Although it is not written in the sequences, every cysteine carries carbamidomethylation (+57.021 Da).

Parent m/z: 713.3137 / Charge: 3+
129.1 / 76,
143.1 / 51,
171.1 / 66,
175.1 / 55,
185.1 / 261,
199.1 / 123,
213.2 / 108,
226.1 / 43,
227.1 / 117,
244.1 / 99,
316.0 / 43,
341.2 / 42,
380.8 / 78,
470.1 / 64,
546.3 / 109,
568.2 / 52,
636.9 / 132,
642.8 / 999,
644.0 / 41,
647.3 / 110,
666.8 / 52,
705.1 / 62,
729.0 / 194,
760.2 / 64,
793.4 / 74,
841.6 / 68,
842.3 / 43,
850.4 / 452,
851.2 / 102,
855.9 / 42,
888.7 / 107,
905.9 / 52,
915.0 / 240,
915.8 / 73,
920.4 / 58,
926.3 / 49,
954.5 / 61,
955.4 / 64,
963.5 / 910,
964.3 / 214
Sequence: IVPENEYSDSEDEGEGGRR
Confidence in the match: 99%
Other contenders: none in contention
PTMs: none
Share of listed intensity explained: 68%
Precursor neutral mass: 2136.919 Da
Residues whose order the peaks leave open: I1-V2, S8-D9, S10-D12, E13-R18
Assignments: y1 = 175.1; a2 = 185.1; b2 = 213.2; y7²⁺ = 380.8; y10²⁺ = 546.3; y17-H2O³⁺ or y17-NH3³⁺ = 636.9; y17³⁺ = 642.8; y12²⁺ = 647.3; y13²⁺ = 729.0; y14²⁺ = 793.4; y15²⁺ = 850.4; y16-H2O²⁺ = 905.9; y16²⁺ = 915.0; y17-H2O²⁺ = 954.5; y17²⁺ = 963.5

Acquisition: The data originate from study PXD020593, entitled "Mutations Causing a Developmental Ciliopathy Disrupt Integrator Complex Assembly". Organisms in this study: Drosophila melanogaster and Homo sapiens. Conditions of this sample: strain: S2. The proteins underwent trypsin digestion. Spectrometer: Orbitrap Fusion. The fragment scans are low resolution (about ±0.5 m/z).